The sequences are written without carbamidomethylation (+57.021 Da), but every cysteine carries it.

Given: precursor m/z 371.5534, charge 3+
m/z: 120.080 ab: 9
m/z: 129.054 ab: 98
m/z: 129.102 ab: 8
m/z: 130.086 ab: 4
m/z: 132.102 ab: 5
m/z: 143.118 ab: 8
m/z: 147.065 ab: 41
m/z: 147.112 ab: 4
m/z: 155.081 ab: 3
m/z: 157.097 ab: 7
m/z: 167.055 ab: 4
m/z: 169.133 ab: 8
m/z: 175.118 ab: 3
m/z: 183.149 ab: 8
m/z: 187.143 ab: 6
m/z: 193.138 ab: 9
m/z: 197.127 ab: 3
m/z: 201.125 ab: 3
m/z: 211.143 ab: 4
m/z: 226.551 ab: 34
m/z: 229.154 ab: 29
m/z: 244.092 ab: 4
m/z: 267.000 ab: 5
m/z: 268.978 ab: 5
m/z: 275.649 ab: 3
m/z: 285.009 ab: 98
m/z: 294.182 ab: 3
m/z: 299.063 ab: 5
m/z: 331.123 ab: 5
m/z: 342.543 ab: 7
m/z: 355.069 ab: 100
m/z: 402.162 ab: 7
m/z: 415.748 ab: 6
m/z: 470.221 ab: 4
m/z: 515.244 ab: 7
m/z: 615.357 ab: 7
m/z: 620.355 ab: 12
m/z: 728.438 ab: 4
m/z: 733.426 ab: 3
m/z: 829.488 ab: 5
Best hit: SPVTLAHLFK [0.80]; alternatively other [0.20]
Precursor neutral mass: 1111.638 Da
Marked peaks: 147.112 y1+, 294.182 y2+, 615.357 y5+, 728.438 y6+, 829.488 y7+, 342.543 y9+++, 129.102 y1-H2O+, 130.086 y1-NH3+, 157.097 a2+, 120.080 F immonium

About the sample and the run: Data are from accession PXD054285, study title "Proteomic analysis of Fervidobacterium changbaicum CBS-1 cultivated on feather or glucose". Sample organism: Fervidobacterium changbaicum. The sample: strain: CBS-1; genome: CP026721. The proteins underwent trypsin digestion. Measurements were performed with Orbitrap Exploris 480 as the instrument.